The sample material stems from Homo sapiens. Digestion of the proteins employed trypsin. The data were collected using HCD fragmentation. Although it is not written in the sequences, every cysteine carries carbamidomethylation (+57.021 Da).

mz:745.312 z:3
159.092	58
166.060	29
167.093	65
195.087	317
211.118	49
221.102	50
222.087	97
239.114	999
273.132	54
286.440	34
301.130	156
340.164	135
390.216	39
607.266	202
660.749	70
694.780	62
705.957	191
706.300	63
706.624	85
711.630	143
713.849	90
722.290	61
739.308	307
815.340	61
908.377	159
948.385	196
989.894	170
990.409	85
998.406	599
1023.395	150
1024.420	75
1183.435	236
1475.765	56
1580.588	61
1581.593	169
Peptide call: THTGEKPYHCDWDGCGWK - 70%; or THTGEKPYHCN(+0.98)WDGCGWK - 20%
Different peptides fit this precursor.
Measured neutral mass: 2232.914 Da
Annotation (best match): y3 = 390.22; y5 = 607.27; y6 = 722.29; y7 = 908.38; y8 = 1023.40; y9 = 1183.44; y10^2+ = 660.75; y12 = 1580.59; y16^2+ = 998.41; y17^3+ = 711.63; b2 = 239.11; b3 = 340.16; y16-NH3^2+ = 989.89; b2-H2O = 221.10; a2 = 211.12; p-H2O^3+ = 739.31; YH-CO internal = 273.13; YH internal = 301.13; immonium W = 159.09